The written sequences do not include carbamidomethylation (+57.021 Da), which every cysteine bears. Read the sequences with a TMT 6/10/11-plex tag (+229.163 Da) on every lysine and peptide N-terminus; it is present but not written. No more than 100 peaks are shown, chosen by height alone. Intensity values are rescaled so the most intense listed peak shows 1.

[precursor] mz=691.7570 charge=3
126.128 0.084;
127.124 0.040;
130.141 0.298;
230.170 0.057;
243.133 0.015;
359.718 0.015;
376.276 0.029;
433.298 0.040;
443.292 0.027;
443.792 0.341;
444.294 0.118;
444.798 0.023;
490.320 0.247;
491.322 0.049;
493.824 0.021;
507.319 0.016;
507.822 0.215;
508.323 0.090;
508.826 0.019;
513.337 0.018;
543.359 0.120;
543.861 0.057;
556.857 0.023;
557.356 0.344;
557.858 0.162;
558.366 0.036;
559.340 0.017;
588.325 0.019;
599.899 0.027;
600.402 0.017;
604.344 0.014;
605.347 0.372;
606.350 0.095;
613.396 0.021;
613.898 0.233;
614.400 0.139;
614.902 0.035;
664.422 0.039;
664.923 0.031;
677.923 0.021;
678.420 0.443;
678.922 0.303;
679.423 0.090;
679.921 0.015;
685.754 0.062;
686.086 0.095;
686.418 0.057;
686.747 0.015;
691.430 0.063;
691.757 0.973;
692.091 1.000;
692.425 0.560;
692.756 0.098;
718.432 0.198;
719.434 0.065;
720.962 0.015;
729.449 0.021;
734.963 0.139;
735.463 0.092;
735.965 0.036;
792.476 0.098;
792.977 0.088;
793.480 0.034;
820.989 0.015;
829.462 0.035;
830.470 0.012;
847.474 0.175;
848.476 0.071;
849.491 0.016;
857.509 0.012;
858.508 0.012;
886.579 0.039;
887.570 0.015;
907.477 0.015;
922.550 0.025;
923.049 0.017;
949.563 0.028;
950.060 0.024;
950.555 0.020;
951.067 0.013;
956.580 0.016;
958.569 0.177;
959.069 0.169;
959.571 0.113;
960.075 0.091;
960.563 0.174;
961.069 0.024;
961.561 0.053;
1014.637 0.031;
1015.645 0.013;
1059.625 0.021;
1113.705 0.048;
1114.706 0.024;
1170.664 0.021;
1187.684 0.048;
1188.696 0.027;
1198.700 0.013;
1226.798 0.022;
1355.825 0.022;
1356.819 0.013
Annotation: 692.09 = precursor+++ isotope, 691.76 = precursor+++, 692.43 = precursor+++ 2nd isotope, 678.42 = b8++, 605.35 = y4, 557.36 = b6++, 443.79 = b4++, 678.92 = b8++ isotope, 130.14 = reporter ion, 490.32 = y3, 613.90 = b7++, 507.82 = b5++, 718.43 = y5, 847.47 = y6, 960.56 = y7, 557.86 = b6++ isotope, 614.40 = b7++ isotope, 734.96 = b9++, 444.29 = b4++ isotope, 692.76 = precursor+++ 3rd isotope, 792.48 = b10++, 606.35 = y4 isotope, 686.09 = precursor-NH3+++, 735.46 = b9++ isotope, 508.32 = b5++ isotope, 679.42 = b8++ 2nd isotope, 792.98 = b10++ isotope, 126.13 = reporter ion, 848.48 = y6 isotope, 719.43 = y5 isotope, 685.75 = precursor-H2O+++, 230.17 = intact tag, 686.42 = precursor-NH3+++ isotope, 961.56 = y7 isotope, 491.32 = y3 isotope, 1187.68 = y9, 1113.71 = b6, 127.12 = reporter ion, 433.30 = y2, 886.58 = b4, 735.97 = b9++ 2nd isotope, 829.46 = y6-H2O, 614.90 = b7++ 2nd isotope, 793.48 = b10++ 2nd isotope, 1014.64 = b5, 376.28 = y1, 1188.70 = y9 isotope, 1114.71 = b6 isotope, 444.80 = b4++ 2nd isotope, 1355.83 = b8, 1226.80 = b7, 1170.66 = y9-NH3, 1059.63 = y8, 508.83 = b5++ 2nd isotope, 588.33 = y4-NH3, 849.49 = b12++, 359.72 = y5++, 243.13 = internal-IE, 820.99 = b11++, 686.75 = precursor-NH3+++ 2nd isotope, 679.92 = b8++ 3rd isotope, 1356.82 = b8 isotope, 1015.65 = b5 isotope, 830.47 = y6-H2O isotope
Interpretation: AKLDQVIELN[Deamidated]GGK (99%)
Molecular formula: C84[13C]12H164N19[15N]3O27 | Monoisotopic mass: 2072.2450 Da | Explained intensity: 86% | Backbone bonds with an ion: 9 of 12 | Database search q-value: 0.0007 | Precursor neutral mass: 2072.249 Da

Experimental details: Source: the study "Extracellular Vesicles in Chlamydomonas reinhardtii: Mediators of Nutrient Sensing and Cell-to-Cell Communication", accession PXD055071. Organism(s): Chlamydomonas reinhardtii. Sample conditions: material: extracellular vesicles from culture medium. Protein cleavage by trypsin. The fragmentation method was HCD, and the measurements were made on Orbitrap Fusion.